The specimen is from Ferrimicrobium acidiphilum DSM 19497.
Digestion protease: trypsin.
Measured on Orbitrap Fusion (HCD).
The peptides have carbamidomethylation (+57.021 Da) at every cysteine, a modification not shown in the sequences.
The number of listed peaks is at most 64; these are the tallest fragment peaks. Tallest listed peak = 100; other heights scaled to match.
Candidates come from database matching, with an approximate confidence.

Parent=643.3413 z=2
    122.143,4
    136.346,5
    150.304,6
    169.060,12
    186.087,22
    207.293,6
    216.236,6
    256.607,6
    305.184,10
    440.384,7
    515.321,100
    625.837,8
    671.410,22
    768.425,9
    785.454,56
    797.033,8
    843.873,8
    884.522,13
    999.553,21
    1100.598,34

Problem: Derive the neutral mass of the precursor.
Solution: Taking the proton mass 1.00728 off the m/z and then multiplying by 2 gives 1284.668 Da.

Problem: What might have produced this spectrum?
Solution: GQTDVNGVPLGTK (very high, 99%)

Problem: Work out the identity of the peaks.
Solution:
ion	m/z
y3	305.18
y5	515.32
y7	671.41
y8	785.45
y9	884.52
y10	999.55
y11	1100.60
b2	186.09
y8-NH3	768.43
b2-NH3	169.06

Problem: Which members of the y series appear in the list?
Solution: y3, y5, y7, y8, y9, y10 and y11.

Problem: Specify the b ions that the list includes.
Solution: b2.

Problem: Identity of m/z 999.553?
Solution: The peak at m/z 999.553 is the ion y10, which here means the last 10 residues (DVNGVPLGTK), charge 1+.